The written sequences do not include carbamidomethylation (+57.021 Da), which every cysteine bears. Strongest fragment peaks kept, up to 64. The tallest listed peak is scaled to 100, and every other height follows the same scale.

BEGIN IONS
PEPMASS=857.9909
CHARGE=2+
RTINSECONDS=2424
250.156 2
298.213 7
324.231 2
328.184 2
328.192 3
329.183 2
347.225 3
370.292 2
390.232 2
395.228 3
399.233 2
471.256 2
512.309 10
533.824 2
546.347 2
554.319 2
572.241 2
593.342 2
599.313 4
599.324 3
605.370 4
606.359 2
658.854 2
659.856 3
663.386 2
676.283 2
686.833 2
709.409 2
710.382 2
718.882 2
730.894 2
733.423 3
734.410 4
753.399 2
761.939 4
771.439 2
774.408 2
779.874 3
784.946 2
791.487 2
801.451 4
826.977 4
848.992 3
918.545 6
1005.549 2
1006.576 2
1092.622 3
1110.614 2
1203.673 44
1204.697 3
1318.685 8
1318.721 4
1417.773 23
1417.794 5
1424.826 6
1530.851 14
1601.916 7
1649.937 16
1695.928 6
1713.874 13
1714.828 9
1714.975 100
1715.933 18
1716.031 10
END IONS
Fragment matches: 395.228: y3 +FTK | 605.370: y5 +PL | 733.423: y6 +Q | 918.545: y8 +GK | 1203.673: y11 +PTS | 1318.685: y12 +D | 659.856: y12 2+ | 1417.773: y13 +V | 1530.851: y14 +I | 1601.916: y15 +A | 801.451: y15 2+ | 298.213: b3 +LAI | 512.309: b5 +VD | 1110.614: b11 | 734.410: b14 2+ +PLF | 784.946: b15 2+ +T | 593.342: y11-H2O 2+ | 1092.622: b11-H2O | 848.992: p-H2O 2+ | 1714.975: p | 328.184: internal-IVD | 471.256: internal-PTSGK | 599.313: internal-PTSGKQ
Putative peptide: LAIVDPTSGKQPLFTK (0.99)
Precursor mass error: +0.4 ppm | Intensity explained: 62% | Backbone bonds with an ion: 11 of 15 | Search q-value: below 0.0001

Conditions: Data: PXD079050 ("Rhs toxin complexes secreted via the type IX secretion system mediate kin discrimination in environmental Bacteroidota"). organism=Chryseobacterium nematophagum. Protease used: trypsin. The instrument in this experiment was timsTOF HT.